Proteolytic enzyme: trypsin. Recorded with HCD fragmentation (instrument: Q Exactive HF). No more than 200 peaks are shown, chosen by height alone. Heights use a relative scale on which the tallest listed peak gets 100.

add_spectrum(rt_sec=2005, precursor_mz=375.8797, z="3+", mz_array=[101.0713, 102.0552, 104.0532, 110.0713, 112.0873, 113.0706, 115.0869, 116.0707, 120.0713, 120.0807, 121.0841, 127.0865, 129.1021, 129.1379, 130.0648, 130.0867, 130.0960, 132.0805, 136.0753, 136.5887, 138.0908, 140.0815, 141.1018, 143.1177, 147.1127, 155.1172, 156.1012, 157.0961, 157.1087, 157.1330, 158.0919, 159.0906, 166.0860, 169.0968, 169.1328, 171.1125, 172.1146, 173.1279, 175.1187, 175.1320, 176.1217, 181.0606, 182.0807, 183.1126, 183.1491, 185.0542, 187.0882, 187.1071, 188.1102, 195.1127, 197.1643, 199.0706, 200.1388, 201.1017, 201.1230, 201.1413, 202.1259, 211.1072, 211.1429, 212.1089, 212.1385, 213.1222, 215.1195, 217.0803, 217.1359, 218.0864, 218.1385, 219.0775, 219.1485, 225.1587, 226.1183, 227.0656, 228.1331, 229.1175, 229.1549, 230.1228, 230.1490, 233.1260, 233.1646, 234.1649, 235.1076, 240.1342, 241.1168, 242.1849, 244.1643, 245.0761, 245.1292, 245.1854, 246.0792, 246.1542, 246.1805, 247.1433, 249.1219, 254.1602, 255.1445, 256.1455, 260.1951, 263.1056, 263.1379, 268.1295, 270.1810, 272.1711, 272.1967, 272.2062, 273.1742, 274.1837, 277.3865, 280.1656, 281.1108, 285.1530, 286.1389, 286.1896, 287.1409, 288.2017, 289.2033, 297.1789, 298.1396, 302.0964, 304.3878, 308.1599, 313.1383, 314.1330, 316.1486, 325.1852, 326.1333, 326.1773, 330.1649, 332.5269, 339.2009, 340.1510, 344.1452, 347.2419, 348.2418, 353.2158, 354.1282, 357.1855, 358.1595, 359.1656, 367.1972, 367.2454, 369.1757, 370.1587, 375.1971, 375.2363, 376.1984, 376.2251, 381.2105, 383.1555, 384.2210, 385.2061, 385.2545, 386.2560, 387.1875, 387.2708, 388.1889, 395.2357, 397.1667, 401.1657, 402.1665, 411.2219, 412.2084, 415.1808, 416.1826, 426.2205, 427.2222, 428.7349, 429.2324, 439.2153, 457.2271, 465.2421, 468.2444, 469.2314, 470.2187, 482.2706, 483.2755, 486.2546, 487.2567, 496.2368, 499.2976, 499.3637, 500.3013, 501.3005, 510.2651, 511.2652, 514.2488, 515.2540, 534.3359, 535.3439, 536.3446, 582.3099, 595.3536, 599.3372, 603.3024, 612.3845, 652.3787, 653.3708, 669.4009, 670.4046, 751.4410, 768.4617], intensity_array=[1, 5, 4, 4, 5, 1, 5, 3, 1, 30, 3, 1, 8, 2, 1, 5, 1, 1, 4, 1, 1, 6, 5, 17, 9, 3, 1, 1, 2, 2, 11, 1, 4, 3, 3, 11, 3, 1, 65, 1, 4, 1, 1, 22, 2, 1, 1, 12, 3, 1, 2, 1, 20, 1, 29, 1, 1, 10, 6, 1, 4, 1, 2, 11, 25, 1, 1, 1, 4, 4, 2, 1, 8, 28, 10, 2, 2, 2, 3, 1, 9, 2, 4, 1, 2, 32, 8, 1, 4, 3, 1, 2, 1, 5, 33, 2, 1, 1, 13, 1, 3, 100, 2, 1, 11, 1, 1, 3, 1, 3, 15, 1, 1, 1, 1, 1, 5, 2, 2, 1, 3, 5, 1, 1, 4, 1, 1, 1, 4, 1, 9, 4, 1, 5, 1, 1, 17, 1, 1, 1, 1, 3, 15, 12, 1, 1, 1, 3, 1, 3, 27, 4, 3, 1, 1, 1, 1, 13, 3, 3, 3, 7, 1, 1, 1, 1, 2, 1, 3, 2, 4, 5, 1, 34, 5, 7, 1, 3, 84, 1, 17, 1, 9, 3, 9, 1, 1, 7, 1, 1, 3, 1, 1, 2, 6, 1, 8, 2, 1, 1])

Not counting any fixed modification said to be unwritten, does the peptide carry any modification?
No, there is none to report.

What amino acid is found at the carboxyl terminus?
R (arginine).

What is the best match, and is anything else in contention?
LDEVGINLPR
Confidence: 99%
Close rivals: none

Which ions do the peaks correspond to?
immonium E 102.0552
immonium R-17 112.0873
internal VG-28 129.1021
y2^2 136.5887
internal GI-28 143.1177
internal VG 157.0961
y1-18 157.1087
y1-17 158.0919
internal GI 171.1125
internal GI+i 172.1146
y1 175.1187
y1+i 176.1217
internal LP-28 183.1491
internal IN-28 200.1388
a2 201.1230
internal IN-28+i 201.1413
a2+i 202.1259
b2-18 211.1072
internal LP 211.1429
b2-18+i 212.1089
internal DE-28 217.0803
internal DE-28+i 218.0864
internal DE-18 227.0656
internal IN 228.1331
b2 229.1175
b2+i 230.1228
internal DE 245.0761
internal DE+i 246.0792
y2-18 254.1602
y2-17 255.1445
y2-17+i 256.1455
internal EVG-18 268.1295
internal VGI 270.1810
y2 272.1711
y2+i 273.1742
internal GIN 285.1530
internal EVG 286.1389
internal EVG+i 287.1409
internal NLP 325.1852
internal DEV-18 326.1333
a3 330.1649
b3-18 340.1510
internal DEV 344.1452
b3 358.1595
b3+i 359.1656
y3-18 367.2454
internal VGIN 384.2210
y3 385.2545
y3+i 386.2560
internal DEVG 401.1657
internal DEVG+i 402.1665
a4 429.2324
b4-18 439.2153
b4 457.2271
y4-17 482.2706
y4-17+i 483.2755
a5 486.2546
a5+i 487.2567
b5-18 496.2368
y4 499.2976
y4+i 500.3013
y4+2i 501.3005
b5 514.2488
b5+i 515.2540
y5-17 595.3536
y5 612.3845
y6-17 652.3787
y6 669.4009
y6+i 670.4046
y7-17 751.4410

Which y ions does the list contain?
y1, y2, y3, y4, y5 and y6.

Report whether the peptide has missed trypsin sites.
Zero missed sites.

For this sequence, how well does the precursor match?
The deviation from the calculated m/z of 375.8803 is -1.5 ppm.

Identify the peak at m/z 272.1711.
The ion y2 accounts for m/z 272.1711: the last 2 residues (PR), charge 1+.